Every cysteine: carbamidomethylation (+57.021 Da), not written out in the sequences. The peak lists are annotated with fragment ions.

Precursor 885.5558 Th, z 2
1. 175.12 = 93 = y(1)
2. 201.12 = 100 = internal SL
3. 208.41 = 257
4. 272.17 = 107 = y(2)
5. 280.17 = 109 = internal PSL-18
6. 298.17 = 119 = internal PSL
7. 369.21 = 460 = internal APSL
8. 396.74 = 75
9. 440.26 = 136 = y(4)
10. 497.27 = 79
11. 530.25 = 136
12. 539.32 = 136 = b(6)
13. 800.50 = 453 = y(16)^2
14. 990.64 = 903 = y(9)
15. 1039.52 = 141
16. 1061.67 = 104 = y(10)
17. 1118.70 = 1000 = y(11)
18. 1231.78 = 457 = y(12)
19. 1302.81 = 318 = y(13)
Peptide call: VAPSLAIGAPIIVKPAPR
Estimated confidence: 99%
Mods: none; Chemical formula: C83H144N22O20; Calculated monoisotopic mass: 1769.0927 Da; Mass error: +2.4 ppm; Intensity explained: 87%; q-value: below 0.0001; Protein match: NAD-dependent aldehyde dehydrogenase (RAM_03975, A0A9R0NRG6); Taxon: Amycolatopsis mediterranei; Neutral mass: 1769.097 Da

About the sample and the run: Origin (species): Amycolatopsis mediterranei S699. Sample details: material: cells. Digestion protease: trypsin. Mass spectrometer: Q Exactive.